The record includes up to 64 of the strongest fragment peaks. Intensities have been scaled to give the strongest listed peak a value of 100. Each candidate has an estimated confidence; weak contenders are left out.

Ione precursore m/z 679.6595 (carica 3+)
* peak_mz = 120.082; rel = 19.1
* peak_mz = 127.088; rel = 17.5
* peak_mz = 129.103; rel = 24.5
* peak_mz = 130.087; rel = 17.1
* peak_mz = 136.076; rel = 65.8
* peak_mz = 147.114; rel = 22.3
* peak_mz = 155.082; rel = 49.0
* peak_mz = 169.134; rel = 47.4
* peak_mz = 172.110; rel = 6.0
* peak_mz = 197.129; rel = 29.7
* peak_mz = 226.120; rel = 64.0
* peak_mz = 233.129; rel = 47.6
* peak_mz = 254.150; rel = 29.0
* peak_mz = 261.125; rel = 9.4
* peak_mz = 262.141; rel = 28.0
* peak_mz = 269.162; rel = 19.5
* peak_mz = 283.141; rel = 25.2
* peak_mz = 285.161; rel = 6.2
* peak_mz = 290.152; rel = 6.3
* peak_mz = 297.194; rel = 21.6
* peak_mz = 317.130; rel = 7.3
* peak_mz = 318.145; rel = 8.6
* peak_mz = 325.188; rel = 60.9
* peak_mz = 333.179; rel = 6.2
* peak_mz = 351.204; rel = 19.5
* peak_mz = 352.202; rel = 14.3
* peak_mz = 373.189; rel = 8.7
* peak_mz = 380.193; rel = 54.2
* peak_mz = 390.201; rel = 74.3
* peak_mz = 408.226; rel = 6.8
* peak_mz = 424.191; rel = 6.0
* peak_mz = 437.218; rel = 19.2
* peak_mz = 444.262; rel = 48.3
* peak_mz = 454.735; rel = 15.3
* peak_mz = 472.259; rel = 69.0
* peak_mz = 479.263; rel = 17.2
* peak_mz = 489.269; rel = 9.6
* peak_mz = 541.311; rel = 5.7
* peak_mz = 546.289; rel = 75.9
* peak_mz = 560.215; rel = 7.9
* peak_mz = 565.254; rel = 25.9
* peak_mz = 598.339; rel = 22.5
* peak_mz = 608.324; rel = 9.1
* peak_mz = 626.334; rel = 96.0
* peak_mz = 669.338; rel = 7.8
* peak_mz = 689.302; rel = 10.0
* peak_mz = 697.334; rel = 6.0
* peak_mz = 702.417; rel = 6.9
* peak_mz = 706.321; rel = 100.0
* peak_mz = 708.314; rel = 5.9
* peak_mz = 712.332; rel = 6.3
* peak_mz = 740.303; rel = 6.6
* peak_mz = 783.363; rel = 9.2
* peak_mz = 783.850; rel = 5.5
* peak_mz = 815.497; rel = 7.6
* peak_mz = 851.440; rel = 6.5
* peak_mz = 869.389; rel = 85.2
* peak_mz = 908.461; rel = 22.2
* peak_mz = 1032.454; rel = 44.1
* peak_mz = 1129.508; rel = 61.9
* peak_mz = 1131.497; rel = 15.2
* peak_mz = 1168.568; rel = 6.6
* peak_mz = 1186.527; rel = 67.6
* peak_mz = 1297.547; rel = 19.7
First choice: PVGAFPGPQGPYYC[+57.0215]GVGADK - very high
PTMs: carbamidomethylation on C14; Elemental formula: C93H133N23O27S; Monoisotopic mass: 2035.9462 Da; Intensity explained: 89%; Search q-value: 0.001; Cleavage: one end was not made by the enzyme; Order taken from the database: P1-V2, P6-G7, P8-Q9
Peak assignments:
120.082 F immonium
127.088 internal PG-CO
129.103 y1-H2O
130.087 y1-NH3
136.076 Y immonium
147.114 y1
155.082 internal PG
169.134 a2
197.129 b2
226.120 internal PQ
233.129 internal PY-CO
254.150 b3
261.125 internal PY
262.141 y2
283.141 internal GPQ
297.194 a4
317.130 internal C[+57.0215]GV
318.145 internal GPY
325.188 b4
333.179 y3
373.189 internal GAFP
380.193 internal PGPQ
390.201 y4
424.191 internal PYY
437.218 internal PGPQG
444.262 a5
472.259 b5
489.269 y5
546.289 y6
565.254 y10++
598.339 a7
608.324 b7-H2O
626.334 b7
689.302 y7-NH3
706.321 y7
783.363 y15++
851.440 b9
869.389 y8
908.461 b10
1032.454 y9
1129.508 y10
1168.568 b12
1186.527 y11
1297.547 y12-NH3

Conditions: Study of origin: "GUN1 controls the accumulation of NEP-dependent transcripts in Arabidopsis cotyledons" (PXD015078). Organism(s): Arabidopsis thaliana. The sample: strain: Col-0; genotype: wild type; material: seedlings (cotyledons); treatment: none (no lincomycin); time: 6 days after sowing; extract: soluble protein fraction. enzyme=trypsin. Mass spectrometer: Q Exactive.